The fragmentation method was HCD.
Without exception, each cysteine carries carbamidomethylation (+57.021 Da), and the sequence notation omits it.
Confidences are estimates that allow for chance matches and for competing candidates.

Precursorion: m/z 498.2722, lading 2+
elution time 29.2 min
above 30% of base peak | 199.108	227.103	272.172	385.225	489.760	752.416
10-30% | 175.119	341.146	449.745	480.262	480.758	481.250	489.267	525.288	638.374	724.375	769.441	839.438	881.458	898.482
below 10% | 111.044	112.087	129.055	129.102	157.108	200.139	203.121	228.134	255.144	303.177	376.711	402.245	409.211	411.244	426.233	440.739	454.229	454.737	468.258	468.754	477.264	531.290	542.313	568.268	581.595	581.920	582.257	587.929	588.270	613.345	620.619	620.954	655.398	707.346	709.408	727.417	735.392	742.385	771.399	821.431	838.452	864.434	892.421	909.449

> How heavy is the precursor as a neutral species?
994.530 Da, which is the difference m/z − 1.00728 multiplied by 2.

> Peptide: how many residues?
8 residues in total.

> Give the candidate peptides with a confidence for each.
PENLNRPR
Reliability: confident, 99%

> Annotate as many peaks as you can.
175.119 y1, 272.172 y2, 542.313 y4, 655.398 y5, 769.441 y6, 385.225 y6++, 898.482 y7, 449.745 y7++, 227.103 b2, 341.146 b3, 454.229 b4, 568.268 b5, 724.375 b6, 821.431 b7, 157.108 y1-H2O, 255.144 y2-NH3, 411.244 y3-NH3, 525.288 y4-NH3, 638.374 y5-NH3, 752.416 y6-NH3, 376.711 y6-NH3++, 881.458 y7-NH3, 440.739 y7-H2O++, 707.346 b6-NH3, 199.108 a2, 426.233 a4, 489.267 precursor-H2O++, 489.760 precursor-NH3++, 200.139 NL-CO internal, 228.134 NL internal, 112.087 imm. R-NH3

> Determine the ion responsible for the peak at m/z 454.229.
m/z 454.229 represents b4, namely the first 4 residues (PENL), charge 1+.